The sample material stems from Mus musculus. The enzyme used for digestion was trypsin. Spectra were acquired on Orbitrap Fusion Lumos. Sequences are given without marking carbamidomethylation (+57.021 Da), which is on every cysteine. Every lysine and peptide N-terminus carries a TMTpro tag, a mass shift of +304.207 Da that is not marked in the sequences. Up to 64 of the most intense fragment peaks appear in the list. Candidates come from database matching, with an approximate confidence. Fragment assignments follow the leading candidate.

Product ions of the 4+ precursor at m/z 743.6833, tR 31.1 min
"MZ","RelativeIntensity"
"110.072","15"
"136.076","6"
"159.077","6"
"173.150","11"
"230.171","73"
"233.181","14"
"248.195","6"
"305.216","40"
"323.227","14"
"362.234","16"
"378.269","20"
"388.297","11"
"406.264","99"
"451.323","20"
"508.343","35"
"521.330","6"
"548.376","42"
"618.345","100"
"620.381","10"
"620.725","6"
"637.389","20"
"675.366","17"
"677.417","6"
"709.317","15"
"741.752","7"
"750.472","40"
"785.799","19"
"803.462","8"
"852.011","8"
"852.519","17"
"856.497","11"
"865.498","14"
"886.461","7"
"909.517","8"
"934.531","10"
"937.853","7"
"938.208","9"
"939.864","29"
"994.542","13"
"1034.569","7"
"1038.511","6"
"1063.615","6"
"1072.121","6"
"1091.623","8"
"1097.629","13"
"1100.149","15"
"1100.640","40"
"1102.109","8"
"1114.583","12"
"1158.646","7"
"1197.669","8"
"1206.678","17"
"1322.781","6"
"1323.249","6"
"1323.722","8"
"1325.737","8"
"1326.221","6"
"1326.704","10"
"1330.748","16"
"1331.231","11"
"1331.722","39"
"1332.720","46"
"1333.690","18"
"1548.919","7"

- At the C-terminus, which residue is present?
  K = lysine.

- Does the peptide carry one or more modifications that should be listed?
  No reportable modification.

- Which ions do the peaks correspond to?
  whole tag 305.22, a1 378.27, b1 406.26, y1 451.32, y2 508.34, y3 637.39, y4 750.47, y13³⁺ 785.80, y5 865.50, y6 994.54

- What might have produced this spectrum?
  TPNGPNIDKKEDLEGK
Assignment confidence: probable, 90%
Not ruled out: none

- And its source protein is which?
  Heat shock protein 105 kDa (Hsph1, Q61699), residues 816 to 831.

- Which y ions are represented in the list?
  y1, y2, y3, y4, y5, y6 and y13.